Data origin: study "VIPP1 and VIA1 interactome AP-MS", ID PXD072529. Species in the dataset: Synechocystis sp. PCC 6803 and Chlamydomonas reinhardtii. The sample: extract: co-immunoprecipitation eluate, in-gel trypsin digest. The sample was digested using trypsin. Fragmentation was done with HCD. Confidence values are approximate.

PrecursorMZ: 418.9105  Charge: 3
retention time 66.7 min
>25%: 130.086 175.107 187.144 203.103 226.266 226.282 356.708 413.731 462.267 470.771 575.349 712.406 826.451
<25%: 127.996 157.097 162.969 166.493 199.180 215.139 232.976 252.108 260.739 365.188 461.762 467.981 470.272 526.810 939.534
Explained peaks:
  462.27 y(4)
  575.35 y(5) +I
  712.41 y(6) +H
  356.71 y(6)(2+)
  826.45 y(7) +N
  413.73 y(7)(2+)
  939.53 y(8) +L
  470.27 y(8)(2+)
  526.81 y(9)(2+) +L
  203.10 b(2) +TT
  461.76 y(8)-NH3(2+)
  175.11 a(2)
  187.14 int. TL-CO
  215.14 int. TL
  252.11 int. NH
  470.77 y(8)(2+) M+1
Putative peptide: TTLLNHILSSR
Probability correct: 0.99
Formula: C54H95N17O17
Bond coverage: 6 of 10
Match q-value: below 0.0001